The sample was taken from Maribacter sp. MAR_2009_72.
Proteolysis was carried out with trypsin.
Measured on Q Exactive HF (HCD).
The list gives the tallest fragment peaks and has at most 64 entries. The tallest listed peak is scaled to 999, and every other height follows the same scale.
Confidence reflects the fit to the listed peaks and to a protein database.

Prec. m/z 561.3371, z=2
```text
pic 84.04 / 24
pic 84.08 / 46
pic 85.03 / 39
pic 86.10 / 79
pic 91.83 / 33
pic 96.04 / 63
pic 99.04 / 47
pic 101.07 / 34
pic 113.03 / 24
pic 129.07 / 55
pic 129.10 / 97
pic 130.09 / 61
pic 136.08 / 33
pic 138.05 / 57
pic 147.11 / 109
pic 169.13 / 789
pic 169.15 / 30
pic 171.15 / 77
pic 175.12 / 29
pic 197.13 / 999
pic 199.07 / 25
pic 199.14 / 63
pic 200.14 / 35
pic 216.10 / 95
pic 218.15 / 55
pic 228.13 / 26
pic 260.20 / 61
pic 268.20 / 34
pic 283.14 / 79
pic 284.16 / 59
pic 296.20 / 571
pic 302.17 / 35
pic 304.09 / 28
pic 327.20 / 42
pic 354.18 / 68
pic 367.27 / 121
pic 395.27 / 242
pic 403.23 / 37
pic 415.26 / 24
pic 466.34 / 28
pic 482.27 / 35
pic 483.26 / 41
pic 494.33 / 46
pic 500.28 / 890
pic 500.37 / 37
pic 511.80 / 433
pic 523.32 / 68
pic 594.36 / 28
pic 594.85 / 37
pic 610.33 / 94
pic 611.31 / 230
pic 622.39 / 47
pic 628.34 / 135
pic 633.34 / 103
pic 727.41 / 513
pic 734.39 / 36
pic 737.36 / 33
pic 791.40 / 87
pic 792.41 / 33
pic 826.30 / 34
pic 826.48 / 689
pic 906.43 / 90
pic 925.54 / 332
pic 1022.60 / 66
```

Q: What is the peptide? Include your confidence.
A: VPVVVQPGQAK (confidence 99%)

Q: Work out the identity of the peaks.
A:
84.04	immonium Q-NH3
84.08	immonium K-NH3
101.07	immonium Q
129.10	y1-H2O
130.09	y1-NH3
147.11	y1
169.13	a2
171.15	int. VV-CO
197.13	b2
199.14	int. VV
200.14	y2-H2O
218.15	y2
228.13	int. VQ
268.20	a3
283.14	int. QPG
296.20	b3
327.20	int. VVQ
354.18	int. PGQA
367.27	a4
395.27	b4
403.23	y4
466.34	a5
494.33	b5
500.28	y5
511.80	y10++
523.32	int. PVVVQ
611.31	y6-NH3
622.39	b6
628.34	y6
727.41	y7
826.48	y8
925.54	y9
1022.60	y10

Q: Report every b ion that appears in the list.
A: b2, b3, b4, b5 and b6.

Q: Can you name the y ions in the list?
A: y1, y2, y4, y5, y6, y7, y8, y9 and y10.

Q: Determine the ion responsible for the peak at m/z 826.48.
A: m/z 826.48 is y8: the last 8 residues (VVQPGQAK), charge 1+.